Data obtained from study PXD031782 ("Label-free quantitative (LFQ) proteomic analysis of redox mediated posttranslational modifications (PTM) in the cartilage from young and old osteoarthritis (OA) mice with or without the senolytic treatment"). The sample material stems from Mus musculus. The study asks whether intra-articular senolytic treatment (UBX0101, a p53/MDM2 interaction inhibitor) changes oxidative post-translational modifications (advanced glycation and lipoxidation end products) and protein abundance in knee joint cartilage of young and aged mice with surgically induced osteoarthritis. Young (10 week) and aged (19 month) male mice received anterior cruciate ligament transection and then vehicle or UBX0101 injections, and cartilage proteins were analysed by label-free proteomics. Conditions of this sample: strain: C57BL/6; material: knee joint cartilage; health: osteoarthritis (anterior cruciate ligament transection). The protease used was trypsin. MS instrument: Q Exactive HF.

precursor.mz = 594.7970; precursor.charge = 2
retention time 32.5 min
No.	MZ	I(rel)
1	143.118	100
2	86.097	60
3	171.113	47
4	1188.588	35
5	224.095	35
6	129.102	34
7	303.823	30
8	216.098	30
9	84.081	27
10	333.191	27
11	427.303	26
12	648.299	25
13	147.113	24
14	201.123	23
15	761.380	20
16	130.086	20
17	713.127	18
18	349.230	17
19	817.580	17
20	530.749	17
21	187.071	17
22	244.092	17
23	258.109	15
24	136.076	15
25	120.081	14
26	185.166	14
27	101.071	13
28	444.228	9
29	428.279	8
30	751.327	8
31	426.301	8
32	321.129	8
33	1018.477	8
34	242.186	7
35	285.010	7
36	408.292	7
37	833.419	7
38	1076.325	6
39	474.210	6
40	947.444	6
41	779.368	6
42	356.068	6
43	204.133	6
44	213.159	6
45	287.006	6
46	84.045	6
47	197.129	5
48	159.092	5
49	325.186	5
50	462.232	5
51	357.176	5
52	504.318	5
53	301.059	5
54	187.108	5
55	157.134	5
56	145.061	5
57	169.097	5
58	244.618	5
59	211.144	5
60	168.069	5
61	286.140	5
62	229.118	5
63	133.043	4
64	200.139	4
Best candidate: VAADALGEEWK
Confidence in the match: 99%
Other possibilities: none in contention
Mods: none | Chemical formula: C53H81N13O18 | Calculated mass: 1187.5823 Da | Precursor mass error: -2.4 ppm | Matched intensity: 49% | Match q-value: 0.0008 | Protein match: Small ribosomal subunit protein eS6 (Rps6, P62754) | Protein's organism: Mus musculus
Fragment ions: 143.118 -> a2; 86.097 -> immonium L/I; 171.113 -> b2; 1188.588 -> prec; 129.102 -> y1-H2O; 84.081 -> immonium K-NH3; 333.191 -> y2; 648.299 -> y5; 147.113 -> y1; 761.380 -> y6; 130.086 -> y1-NH3; 258.109 -> internal AAD; 1018.477 -> y9; 947.444 -> y8; 84.045 -> immonium E-H2O; 159.092 -> immonium W; 462.232 -> y3; 357.176 -> b4